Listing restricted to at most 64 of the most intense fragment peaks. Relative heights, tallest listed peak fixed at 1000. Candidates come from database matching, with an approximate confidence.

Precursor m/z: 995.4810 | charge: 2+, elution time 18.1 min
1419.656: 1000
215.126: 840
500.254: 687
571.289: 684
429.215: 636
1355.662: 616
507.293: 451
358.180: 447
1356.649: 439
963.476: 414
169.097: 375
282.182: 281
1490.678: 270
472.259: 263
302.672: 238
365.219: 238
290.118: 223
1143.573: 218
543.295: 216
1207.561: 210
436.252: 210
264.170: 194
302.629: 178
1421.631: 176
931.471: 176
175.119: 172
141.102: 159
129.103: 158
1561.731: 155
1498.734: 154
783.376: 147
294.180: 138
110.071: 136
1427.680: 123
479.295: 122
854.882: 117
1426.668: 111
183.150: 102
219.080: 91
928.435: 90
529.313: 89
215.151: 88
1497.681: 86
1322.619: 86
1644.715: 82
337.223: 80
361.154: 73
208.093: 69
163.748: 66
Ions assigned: {"175.119": "y1 +R", "1207.561": "y9", "1322.619": "y10 +D", "1419.656": "y11 +P", "1490.678": "y12 +A", "1561.731": "y13 +A", "854.882": "y14++ +M[Oxidation]", "169.097": "b2 +AP", "282.182": "b3 +L", "429.215": "b4 +M[Oxidation]", "500.254": "b5 +A", "571.289": "b6 +A", "783.376": "b8 +PD", "1143.573": "y9-CH4SO", "1355.662": "y11-CH4SO", "264.170": "b3-H2O", "365.219": "b4-CH4SO", "436.252": "b5-CH4SO", "507.293": "b6-CH4SO", "141.102": "a2", "472.259": "a5", "543.295": "a6", "963.476": "parent-CH4SO++", "219.080": "internal M[Oxidation]A", "290.118": "internal M[Oxidation]AA", "358.180": "internal PLM[Oxidation]"}
First choice: APLM[Oxidation]AAPDWEEKEM[Oxidation]ALR
Estimated confidence: 0.98
Modifications: oxidation on M4 and oxidation on M14; Chemical formula: C86H136N22O28S2; Precursor mass error: +7.0 ppm; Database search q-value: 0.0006; Protein: Uncharacterized protein (LOC100827723, I1IQE0); Position in protein: 155-171; Species: Brachypodium distachyon; Observed mass: 1988.947 Da; Order taken from the database: A1-P2, W9-L16

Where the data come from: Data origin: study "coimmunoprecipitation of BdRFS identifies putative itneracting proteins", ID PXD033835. Biological source: Brachypodium distachyon. Sample details: material: leaf; health: healthy; extract: co-immunoprecipitation eluate, in-gel trypsin digest. Proteolysis: trypsin. Tandem mass spectra were obtained on Q Exactive HF by means of HCD fragmentation.